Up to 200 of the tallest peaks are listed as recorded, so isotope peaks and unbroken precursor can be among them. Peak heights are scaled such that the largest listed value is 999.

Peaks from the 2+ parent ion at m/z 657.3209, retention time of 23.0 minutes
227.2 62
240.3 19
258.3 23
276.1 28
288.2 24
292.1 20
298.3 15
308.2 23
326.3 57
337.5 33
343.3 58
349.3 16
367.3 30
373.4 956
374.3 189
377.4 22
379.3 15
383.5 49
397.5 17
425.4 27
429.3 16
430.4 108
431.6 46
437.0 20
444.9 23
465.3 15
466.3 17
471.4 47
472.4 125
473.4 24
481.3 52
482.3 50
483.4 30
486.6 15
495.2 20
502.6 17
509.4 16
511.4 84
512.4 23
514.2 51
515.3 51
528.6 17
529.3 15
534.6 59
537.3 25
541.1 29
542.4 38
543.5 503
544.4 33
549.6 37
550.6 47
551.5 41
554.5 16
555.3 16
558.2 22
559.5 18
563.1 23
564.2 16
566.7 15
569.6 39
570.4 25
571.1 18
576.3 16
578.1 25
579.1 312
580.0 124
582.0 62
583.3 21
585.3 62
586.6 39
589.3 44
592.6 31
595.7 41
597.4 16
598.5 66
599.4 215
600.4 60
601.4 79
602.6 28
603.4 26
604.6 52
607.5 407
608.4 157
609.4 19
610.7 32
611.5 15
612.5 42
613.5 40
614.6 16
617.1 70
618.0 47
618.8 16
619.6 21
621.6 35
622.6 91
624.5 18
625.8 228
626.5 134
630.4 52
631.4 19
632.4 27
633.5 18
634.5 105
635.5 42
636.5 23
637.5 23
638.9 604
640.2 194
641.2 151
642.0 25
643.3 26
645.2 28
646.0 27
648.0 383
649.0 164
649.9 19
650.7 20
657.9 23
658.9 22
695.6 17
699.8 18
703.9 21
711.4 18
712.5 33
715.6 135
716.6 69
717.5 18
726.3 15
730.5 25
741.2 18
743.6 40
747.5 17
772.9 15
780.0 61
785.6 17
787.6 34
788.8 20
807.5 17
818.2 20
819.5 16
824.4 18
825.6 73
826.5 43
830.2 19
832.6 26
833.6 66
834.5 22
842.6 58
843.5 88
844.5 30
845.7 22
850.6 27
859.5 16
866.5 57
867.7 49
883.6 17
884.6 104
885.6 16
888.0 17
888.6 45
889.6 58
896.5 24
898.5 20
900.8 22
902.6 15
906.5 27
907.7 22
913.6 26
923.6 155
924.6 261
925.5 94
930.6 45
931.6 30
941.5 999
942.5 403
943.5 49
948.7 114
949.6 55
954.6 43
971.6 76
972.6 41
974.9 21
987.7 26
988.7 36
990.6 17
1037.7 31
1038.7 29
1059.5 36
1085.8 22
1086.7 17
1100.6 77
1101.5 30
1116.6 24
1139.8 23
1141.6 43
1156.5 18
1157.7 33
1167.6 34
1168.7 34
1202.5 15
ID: [+57.0215]-GVEQQDGAVPEK, 60% or GVE[+57.0215]QQDGAVPEK, 10%
Same sequence; the site is what is uncertain.
Precursor neutral mass: 1312.627 Da
Marked peaks (first sequence): 373.4: y3+ +PEK, 472.4: y4+ +V, 543.5: y5+ +A, 715.6: y7+ +DG, 843.5: y8+ +Q, 971.6: y9+ +Q, 343.3: b3+ +[+57.0215]-GVE, 471.4: b4+ +Q, 599.4: b5+ +Q, 842.6: b8+ +DGA, 941.5: b9+ +V, 1167.6: b11+ +PE, 258.3: y2-H2O+, 954.6: y9-NH3+, 923.6: b9-H2O+, 924.6: b9-NH3+, 648.0: precursor-H2O++, 374.3: y3+ isotope, 473.4: y4+ isotope, 544.4: y5+ isotope, 716.6: y7+ isotope, 844.5: y8+ isotope, 925.5: b9-NH3+ isotope, 942.5: b9+ isotope, 972.6: y9+ isotope

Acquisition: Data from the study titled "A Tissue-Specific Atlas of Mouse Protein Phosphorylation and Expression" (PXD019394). The sample analysed here came from Mus musculus. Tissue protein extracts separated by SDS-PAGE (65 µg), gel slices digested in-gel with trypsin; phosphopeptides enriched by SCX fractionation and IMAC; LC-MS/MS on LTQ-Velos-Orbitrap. Sample conditions: run type: fraction series; material: brain; extract: whole proteome, in-gel tryptic digest; fraction: 1. The digesting enzyme was trypsin. The method of fragmentation was CID. Low-resolution MS/MS; allow 0.5 m/z on fragment masses.